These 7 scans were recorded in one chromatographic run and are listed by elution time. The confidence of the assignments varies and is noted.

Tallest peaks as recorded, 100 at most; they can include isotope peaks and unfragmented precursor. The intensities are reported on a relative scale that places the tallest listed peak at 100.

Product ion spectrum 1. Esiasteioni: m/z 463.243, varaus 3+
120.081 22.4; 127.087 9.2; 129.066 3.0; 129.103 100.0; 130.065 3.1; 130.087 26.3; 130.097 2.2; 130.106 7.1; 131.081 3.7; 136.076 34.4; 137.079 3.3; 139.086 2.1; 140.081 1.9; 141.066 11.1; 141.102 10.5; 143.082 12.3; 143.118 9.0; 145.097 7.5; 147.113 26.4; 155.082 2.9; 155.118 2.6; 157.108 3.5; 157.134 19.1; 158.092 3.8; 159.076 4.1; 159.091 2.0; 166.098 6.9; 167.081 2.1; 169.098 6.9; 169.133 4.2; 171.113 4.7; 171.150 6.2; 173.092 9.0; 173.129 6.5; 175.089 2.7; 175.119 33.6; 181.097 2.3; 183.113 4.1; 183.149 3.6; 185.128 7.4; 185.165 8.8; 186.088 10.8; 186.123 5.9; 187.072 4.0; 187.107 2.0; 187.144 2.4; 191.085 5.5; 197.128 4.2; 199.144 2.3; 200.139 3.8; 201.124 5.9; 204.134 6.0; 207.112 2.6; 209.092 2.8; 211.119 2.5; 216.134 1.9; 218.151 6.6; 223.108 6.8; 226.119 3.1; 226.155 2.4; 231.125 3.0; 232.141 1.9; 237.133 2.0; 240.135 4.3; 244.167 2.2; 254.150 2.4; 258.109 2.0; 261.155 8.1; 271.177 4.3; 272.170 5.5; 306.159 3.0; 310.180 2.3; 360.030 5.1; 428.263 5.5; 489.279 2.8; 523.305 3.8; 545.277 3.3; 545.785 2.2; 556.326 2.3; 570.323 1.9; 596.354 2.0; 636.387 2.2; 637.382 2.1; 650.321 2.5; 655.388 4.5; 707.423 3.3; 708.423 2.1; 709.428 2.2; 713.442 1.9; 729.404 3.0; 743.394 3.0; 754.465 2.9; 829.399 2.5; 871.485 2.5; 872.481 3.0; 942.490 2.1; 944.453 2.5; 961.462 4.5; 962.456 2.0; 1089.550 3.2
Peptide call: GGAISMYRYKGGK 99%
Assigned peaks: y1-H2O (129.103), y1-NH3 (130.087), y3++ (131.081), imm. Y (136.076), imm. Y isotope (137.079), y1 (147.113), a3 (158.092), b3 (186.088), y2-H2O (186.123), y2-NH3 (187.107), y2 (204.134), y3 (261.155), y9++ (545.277), y7 (871.485), y9 (1089.550)

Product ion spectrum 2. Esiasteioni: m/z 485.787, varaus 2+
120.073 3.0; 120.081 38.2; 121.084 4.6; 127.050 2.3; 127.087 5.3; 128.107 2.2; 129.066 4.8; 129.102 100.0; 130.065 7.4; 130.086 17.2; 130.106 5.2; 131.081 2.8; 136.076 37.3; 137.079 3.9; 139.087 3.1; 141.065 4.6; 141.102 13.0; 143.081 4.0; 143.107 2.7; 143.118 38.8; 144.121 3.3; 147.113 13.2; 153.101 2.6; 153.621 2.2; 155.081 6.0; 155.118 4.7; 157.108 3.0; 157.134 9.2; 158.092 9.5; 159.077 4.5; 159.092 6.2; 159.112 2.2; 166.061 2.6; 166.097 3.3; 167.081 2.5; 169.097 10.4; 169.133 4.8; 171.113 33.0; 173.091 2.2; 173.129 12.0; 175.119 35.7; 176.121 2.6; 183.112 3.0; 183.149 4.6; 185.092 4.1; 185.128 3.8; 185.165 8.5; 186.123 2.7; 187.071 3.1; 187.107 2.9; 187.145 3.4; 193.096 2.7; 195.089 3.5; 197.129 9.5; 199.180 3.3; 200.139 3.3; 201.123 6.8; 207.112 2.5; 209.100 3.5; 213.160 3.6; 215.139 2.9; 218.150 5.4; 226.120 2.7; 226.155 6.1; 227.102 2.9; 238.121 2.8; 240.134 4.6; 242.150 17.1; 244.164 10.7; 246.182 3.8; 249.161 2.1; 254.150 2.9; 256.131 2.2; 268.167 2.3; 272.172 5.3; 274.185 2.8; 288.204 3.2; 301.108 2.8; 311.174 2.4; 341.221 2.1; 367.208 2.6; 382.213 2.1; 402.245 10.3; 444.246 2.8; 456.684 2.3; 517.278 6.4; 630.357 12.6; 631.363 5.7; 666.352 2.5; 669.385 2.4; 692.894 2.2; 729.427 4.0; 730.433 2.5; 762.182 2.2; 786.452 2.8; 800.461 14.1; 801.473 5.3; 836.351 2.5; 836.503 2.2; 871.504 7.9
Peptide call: VAAVLDQVR 99%
Assigned peaks: a2 (143.118), a2 isotope (144.121), b2-H2O (153.101), y1-H2O (157.108), y1-NH3 (158.092), b2 (171.113), y1 (175.119), y1 isotope (176.121), b3 (242.150), y2 (274.185), b4 (341.221), y3 (402.245), y4 (517.278), y5 (630.357), y5 isotope (631.363), y6 (729.427), y6 isotope (730.433), y7 (800.461), y8 (871.504)

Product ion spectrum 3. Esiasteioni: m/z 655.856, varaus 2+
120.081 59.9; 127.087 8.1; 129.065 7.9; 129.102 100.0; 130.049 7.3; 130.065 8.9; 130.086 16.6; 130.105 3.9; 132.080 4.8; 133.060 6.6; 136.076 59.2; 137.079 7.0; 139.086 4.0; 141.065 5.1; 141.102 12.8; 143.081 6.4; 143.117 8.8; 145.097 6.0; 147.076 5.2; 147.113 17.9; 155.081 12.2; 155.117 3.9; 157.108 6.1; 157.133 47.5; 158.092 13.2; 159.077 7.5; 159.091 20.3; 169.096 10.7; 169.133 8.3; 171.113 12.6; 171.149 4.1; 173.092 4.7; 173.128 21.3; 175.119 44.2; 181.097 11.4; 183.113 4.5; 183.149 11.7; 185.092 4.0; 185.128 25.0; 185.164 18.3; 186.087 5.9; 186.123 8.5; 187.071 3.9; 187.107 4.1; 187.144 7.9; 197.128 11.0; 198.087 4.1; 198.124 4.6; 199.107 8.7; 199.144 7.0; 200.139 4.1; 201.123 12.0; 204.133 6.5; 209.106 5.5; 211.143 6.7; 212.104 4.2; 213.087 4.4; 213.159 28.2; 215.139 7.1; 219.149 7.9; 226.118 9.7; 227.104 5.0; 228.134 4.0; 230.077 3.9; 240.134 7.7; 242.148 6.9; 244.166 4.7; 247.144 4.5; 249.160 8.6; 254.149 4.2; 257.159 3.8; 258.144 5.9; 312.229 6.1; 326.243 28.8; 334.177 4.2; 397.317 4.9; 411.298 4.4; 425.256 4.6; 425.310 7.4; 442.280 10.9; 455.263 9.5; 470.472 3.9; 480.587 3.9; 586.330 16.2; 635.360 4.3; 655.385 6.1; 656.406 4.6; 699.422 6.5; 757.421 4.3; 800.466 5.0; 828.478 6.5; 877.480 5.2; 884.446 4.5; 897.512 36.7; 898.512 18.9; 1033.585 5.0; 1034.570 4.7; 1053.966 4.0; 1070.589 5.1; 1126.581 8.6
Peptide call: ALGGDPTLGSPGLR 99%
Assigned peaks: y1-H2O (157.108), a2 (157.133), y1-NH3 (158.092), y1 (175.119), b2 (185.128), internal LGG (228.134), internal GGD (230.077), internal LGS-H2O (240.134), b3 (242.148), internal LGS (258.144), y4-NH3 (425.256), y4 (442.280), y6 (586.330), y7 (699.422), y8 (800.466), y9 (897.512), y9 isotope (898.512), y12 (1126.581)

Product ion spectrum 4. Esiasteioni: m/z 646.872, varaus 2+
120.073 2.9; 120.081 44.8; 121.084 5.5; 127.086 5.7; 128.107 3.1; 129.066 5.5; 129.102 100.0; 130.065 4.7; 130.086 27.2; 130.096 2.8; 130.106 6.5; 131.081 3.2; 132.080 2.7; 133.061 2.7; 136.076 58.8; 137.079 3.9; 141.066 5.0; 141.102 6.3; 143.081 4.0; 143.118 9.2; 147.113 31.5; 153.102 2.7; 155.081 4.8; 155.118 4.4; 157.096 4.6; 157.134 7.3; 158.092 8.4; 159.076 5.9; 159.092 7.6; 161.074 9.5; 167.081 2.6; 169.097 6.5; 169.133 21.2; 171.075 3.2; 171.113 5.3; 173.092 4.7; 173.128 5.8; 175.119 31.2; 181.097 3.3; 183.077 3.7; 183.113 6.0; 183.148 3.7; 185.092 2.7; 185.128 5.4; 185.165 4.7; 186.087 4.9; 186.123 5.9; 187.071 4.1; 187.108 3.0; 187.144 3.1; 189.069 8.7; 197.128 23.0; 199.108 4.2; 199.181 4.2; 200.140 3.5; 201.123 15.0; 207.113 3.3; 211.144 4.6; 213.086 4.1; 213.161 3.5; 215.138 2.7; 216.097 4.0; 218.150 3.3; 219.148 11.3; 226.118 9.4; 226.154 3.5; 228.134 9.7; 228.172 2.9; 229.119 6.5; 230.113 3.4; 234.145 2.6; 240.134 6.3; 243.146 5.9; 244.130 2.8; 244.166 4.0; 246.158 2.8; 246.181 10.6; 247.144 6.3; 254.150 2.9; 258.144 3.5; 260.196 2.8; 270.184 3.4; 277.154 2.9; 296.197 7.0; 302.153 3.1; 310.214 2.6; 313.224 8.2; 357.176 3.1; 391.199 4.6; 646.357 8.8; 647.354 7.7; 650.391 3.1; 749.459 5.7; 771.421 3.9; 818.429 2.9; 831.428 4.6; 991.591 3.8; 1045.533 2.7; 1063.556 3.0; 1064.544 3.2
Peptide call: GMINKVQYLVK 99%
Assigned peaks: y1-H2O (129.102), y1-NH3 (130.086), imm. Y (136.076), imm. Y isotope (137.079), y1 (147.113), a2 (161.074), b2 (189.069), y2-H2O (228.172), y2 (246.181), b3 (302.153), internal VQY (391.199), y5 (650.391), y6 (749.459), b7 (771.421), y8 (991.591)

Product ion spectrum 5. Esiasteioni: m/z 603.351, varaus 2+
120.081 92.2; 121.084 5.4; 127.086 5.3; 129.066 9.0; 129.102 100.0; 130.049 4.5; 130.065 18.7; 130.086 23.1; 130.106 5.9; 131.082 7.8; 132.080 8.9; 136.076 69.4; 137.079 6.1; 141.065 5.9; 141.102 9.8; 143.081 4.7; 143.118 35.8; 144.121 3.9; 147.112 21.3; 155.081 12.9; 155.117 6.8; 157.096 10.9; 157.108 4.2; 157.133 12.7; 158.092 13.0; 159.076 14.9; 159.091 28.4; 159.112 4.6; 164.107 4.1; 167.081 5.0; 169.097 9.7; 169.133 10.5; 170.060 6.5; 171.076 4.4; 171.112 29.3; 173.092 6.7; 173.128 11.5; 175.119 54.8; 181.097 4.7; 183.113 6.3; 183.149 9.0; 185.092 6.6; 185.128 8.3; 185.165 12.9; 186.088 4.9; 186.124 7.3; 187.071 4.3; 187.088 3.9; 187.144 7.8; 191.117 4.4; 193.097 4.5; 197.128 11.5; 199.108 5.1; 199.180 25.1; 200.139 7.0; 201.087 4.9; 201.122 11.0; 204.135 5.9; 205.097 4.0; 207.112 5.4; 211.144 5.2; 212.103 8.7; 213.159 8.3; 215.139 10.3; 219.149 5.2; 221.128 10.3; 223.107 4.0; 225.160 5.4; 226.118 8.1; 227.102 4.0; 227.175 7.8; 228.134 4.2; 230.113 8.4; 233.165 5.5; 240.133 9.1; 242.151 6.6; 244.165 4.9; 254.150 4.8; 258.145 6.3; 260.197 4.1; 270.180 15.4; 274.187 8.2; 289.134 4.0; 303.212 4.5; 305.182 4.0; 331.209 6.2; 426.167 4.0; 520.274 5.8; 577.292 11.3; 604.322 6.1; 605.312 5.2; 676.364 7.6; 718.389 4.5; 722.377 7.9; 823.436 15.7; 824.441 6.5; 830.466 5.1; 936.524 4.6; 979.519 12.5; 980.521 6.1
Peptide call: GLVIFVGGTGTGK 90%
Assigned peaks: imm. F (120.081), imm. F isotope (121.084), y1-H2O (129.102), y1-NH3 (130.086), a2 (143.118), a2 isotope (144.121), y1 (147.112), b2 (171.112), y2-H2O (186.124), y2 (204.135), b3 (270.180), y3 (305.182), y6 (520.274), y7 (577.292), y8 (676.364), y9 (823.436), y9 isotope (824.441), y10 (936.524)

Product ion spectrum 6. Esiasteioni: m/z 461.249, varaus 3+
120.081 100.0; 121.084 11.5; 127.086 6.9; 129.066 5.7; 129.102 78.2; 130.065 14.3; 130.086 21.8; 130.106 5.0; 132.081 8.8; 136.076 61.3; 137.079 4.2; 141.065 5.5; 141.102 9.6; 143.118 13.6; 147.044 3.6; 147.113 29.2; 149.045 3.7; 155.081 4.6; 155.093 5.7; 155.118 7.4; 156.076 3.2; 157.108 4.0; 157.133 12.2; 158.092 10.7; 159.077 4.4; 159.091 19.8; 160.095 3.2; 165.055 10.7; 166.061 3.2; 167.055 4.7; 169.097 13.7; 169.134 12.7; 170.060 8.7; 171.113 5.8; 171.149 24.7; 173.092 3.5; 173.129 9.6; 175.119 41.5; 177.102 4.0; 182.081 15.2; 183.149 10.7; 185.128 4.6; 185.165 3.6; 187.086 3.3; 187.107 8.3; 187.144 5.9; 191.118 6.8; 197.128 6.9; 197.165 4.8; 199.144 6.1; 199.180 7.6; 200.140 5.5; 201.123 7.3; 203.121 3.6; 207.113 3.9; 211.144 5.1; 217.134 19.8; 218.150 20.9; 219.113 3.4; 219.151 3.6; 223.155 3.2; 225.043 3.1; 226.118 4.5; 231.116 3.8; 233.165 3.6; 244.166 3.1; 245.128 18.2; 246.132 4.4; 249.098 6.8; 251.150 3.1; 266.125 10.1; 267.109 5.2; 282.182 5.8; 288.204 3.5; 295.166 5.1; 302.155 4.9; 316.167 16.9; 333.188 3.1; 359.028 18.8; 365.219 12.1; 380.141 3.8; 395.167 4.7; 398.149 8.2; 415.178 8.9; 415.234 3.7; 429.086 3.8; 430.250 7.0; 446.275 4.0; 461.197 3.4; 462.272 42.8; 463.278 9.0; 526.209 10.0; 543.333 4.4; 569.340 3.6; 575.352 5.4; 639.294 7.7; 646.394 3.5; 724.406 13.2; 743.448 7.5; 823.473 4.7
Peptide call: MEHQLPALPFAK 99%
Assigned peaks: imm. F (120.081), imm. F isotope (121.084), y1-H2O (129.102), y1-NH3 (130.086), y1-H2O isotope (130.106), y1 (147.113), y2-H2O (200.140), y2-NH3 (201.123), y2 (218.150), internal LPA (282.182), internal PFA (316.167), y3 (365.219), b3-H2O (380.141), internal EHQ (395.167), b3 (398.149), b4 (526.209), y5 (575.352), b5 (639.294), y6 (646.394), y7 (743.448)

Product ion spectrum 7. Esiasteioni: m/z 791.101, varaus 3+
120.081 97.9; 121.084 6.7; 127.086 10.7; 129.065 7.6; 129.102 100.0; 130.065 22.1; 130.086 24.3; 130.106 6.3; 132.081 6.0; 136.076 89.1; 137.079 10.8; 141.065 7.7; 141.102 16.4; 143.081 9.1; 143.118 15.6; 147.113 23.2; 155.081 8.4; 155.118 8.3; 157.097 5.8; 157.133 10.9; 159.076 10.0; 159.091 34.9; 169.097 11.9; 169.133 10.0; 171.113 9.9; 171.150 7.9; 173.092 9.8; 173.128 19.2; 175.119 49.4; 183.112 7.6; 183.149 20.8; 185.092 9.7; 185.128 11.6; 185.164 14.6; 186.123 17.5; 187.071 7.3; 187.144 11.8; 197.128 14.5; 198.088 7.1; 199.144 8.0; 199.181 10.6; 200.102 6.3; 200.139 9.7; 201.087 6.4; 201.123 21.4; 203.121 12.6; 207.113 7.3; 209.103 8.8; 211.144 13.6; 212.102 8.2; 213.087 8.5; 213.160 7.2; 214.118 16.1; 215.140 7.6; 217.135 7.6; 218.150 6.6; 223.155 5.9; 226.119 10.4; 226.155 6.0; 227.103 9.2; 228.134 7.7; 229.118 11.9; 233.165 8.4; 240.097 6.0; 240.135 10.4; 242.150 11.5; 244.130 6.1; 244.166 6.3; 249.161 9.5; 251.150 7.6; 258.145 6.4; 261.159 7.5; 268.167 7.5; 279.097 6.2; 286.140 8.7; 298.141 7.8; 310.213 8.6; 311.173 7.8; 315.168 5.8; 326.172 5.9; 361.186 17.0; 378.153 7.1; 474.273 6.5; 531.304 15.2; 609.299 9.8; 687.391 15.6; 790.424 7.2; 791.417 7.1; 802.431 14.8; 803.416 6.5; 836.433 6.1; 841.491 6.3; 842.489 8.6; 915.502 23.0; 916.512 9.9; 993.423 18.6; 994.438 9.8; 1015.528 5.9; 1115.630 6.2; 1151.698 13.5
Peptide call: MVM[+15.9949]AIKPEVLQSIIDGVPMKR 50%; alternatively M[+15.9949]VMAIKPEVLQSIIDGVPMKR 40%
Assigned peaks for the leading candidate: y1 (175.119), a2 (203.121), b3 (378.153), y4 (531.304), y6 (687.391), y7 (802.431), y8 (915.502), y8 isotope (916.512), b9 (1015.528), y10 (1115.630)

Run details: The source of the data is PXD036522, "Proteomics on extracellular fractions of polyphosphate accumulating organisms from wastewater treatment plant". The sample: organism: polyphosphate accumulating organism enrichment (Ca. Accumulibacter, Dechloromonas); material: extracellular polymeric substances of enrichment biomass; treatment: 13C-acetate labelling; medium: mineral medium with acetate and yeast extract; setting: anaerobic-aerobic sequencing batch reactor, end of aerobic phase; extract: alkaline EPS extraction (0.1 M NaOH, 80 °C). The sample was digested using trypsin. Measured on Q Exactive (HCD).